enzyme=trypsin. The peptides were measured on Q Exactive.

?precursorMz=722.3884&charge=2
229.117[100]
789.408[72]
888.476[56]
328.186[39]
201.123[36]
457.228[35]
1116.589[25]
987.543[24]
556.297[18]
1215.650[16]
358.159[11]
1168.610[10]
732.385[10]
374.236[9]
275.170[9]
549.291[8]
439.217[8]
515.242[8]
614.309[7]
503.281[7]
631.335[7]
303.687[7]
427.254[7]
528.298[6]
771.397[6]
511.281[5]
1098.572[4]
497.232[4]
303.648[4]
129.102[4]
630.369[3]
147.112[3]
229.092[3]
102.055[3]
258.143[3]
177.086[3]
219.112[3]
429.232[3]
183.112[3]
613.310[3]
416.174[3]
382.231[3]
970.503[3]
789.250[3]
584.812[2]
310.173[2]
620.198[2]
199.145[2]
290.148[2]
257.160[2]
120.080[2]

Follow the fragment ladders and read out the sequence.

The precursor at m/z 722.3884 with charge 2+ has a neutral mass of 1442.762 Da.

y series, reading in from the C-terminus, initial value water plus a proton (19.018):
y1 147.112: +128.094 = K
y2 275.170: +128.058 = Q
y3 374.236: +99.066 = V
y4 503.281: +129.045 = E
y5 631.335: +128.054 = Q
y6 732.385: +101.050 = T
y7 789.408: +57.023 = G
y8 888.476: +99.068 = V
y9 987.543: +99.067 = V
y10 1116.589: +129.046 = E
y11 1215.650: +99.061 = V
How far from the last y ion to MH+? 228.12 = a gap that could be D + L/I, or E + V

b series | from N-terminus | start H+ (1.007):
b2 229.117: +228.110 = a gap that could be D + L/I, or E + V, or M + P
b3 328.186: +99.069 = V
b4 457.228: +129.042 = E
b5 556.297: +99.069 = V

The steps fix (228.110 Da)VEVVGTQEVQK, where a mass stands for residues that they leave open.

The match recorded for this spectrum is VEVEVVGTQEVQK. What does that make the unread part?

228.110: VE, 228.111 by calculation
Peptide mass: 1442.762 Da (calculated).

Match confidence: firm
Peak assignments: 102.06 = Imm-E; 129.10 = y1-18; 147.11 = y1; 199.15 = internal-VV; 201.12 = a2; 229.12 = b2; 257.16 = y2-18; 258.14 = y2-17; 275.17 = y2; 310.17 = b3-18; 328.19 = b3; 358.16 = internal-EVE; 374.24 = y3; 416.17 = internal-GTQE; 427.25 = internal-VEVV; 429.23 = a4; 439.22 = b4-18; 457.23 = b4; 503.28 = y4; 528.30 = a5; 556.30 = b5; 614.31 = y5-17; 631.34 = y5; 732.39 = y6; 771.40 = y7-18; 789.41 = y7; 888.48 = y8; 987.54 = y9; 1098.57 = y10-18; 1116.59 = y10; 1215.65 = y11